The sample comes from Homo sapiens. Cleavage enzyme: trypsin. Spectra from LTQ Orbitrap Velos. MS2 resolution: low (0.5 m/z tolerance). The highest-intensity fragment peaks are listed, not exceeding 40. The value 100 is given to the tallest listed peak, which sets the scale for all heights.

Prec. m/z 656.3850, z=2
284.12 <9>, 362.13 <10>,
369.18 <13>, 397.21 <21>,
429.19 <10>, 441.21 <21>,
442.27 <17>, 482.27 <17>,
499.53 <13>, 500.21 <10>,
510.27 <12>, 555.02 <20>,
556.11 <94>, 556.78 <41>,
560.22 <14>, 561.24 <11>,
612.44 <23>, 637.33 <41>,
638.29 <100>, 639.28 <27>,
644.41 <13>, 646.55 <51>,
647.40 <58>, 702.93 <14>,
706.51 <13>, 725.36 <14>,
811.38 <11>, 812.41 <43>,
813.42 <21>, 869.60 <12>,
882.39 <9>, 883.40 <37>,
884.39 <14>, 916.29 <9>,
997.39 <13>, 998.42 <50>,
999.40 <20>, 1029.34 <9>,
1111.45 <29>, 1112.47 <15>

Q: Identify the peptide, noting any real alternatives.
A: SLLDASEEAIK[Label:2H(4)]K[Label:2H(4)] 99%

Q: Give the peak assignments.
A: 429.19 is b4, 482.27 is b5-H2O, 500.21 is b5, 556.11 is y10++, 647.40 is precursor-H2O++, 725.36 is y6, 812.41 is y7, 813.42 is y7 isotope, 883.40 is y8, 884.39 is y8 isotope, 916.29 is b9, 998.42 is y9, 999.40 is y9 isotope, 1029.34 is b10, 1111.45 is y10, 1112.47 is y10 isotope

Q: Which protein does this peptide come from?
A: Vinculin (VCL, P18206), residues 721 to 732.